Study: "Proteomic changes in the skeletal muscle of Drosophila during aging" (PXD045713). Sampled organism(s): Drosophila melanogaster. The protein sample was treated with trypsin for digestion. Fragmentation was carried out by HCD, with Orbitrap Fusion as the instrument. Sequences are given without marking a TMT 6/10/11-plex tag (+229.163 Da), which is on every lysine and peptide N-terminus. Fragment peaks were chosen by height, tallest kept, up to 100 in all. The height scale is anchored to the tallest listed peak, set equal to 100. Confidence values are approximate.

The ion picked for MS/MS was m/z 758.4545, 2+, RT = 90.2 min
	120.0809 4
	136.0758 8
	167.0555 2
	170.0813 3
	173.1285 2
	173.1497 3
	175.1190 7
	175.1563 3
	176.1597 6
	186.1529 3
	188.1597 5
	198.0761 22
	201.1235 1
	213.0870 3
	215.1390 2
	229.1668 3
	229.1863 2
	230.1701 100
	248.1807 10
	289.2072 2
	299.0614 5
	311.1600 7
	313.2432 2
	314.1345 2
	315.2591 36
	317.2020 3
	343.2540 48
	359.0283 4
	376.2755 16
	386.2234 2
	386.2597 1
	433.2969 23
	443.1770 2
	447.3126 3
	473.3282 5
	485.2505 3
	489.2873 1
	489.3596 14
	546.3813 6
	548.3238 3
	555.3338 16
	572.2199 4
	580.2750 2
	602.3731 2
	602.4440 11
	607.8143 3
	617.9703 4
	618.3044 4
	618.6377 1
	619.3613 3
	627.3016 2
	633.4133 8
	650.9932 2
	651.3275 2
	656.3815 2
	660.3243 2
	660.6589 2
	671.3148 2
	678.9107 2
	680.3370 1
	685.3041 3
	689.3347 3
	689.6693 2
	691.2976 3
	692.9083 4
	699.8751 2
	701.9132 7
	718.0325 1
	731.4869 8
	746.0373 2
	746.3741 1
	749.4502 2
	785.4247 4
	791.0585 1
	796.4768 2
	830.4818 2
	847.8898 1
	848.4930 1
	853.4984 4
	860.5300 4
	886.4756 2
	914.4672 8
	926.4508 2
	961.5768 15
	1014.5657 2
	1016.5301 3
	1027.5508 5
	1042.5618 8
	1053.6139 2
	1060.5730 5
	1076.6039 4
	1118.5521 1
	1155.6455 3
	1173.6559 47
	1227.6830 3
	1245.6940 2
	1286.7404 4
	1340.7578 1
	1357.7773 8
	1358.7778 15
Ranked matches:
1) LPDTEELKL (99%)
Chemical formula: C63[13C]8H120N12[15N]2O21
Monoisotopic mass: 1514.8962 Da
Precursor error: -1.1 ppm
Intensity explained: 53%
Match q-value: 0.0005
Observed mass: 1514.894 Da
Explained peaks: 489.3596 -> y2 | 602.4440 -> y3 | 731.4869 -> y4 | 860.5300 -> y5 | 961.5768 -> y6 | 1076.6039 -> y7 | 1173.6559 -> y8 | 343.2540 -> b1 | 555.3338 -> b3 | 656.3815 -> b4 | 785.4247 -> b5 | 914.4672 -> b6 | 1027.5508 -> b7 | 692.9083 -> b8 2+ | 1155.6455 -> y8-H2O | 315.2591 -> a1 | 886.4756 -> a6 | 749.4502 -> prec-H2O 2+ | 314.1345 -> int PDT | 443.1770 -> int PDTE | 572.2199 -> int PDTEE | 685.3041 -> int PDTEEL | 230.1701 -> cleaved tag